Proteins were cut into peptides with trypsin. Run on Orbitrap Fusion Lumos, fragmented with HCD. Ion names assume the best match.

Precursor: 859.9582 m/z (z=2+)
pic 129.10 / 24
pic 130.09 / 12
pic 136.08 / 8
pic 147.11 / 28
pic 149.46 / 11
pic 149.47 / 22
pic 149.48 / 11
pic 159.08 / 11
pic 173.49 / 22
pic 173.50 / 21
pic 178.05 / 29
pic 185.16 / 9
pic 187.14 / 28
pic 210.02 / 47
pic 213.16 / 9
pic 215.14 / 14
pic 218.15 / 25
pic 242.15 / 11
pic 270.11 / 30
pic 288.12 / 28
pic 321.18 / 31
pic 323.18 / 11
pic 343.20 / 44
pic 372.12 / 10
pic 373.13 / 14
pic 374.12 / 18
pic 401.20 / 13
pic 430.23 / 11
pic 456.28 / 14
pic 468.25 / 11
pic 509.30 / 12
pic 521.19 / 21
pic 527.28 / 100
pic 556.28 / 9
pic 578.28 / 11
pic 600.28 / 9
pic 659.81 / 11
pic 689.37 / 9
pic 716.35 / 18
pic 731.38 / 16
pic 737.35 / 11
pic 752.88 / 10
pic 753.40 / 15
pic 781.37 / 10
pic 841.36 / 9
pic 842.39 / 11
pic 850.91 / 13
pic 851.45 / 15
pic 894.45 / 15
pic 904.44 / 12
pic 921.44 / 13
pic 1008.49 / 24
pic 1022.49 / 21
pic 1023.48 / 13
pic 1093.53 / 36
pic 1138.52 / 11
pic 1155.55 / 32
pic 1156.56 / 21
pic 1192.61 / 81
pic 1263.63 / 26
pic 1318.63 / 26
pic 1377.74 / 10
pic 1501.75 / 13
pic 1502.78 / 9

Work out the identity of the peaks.
129.10: y(1)-H2O
130.09: y(1)-NH3
147.11: y(1)
187.14: a(2)
215.14: b(2)
218.15: y(2)
242.15: internal-LQ
343.20: b(3)
430.23: y(4)
456.28: b(4)
509.30: b(5)-H2O
527.28: y(5)
752.88: y(14)(2+)
851.45: precursor-NH3(2+)
921.44: y(8)
1022.49: y(9)
1093.53: y(10)
1192.61: b(11)
1263.63: y(12)
1501.75: b(14)

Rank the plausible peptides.
1. TLQLAVATHQEPPDAK, probability 99%

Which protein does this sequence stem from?
Dedicator of cytokinesis protein 8 (Dock8, Q8C147), residues 1957 to 1972.

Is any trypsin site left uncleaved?
It has none.

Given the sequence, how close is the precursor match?
We calculate m/z 859.9572, so the error is +1.1 ppm.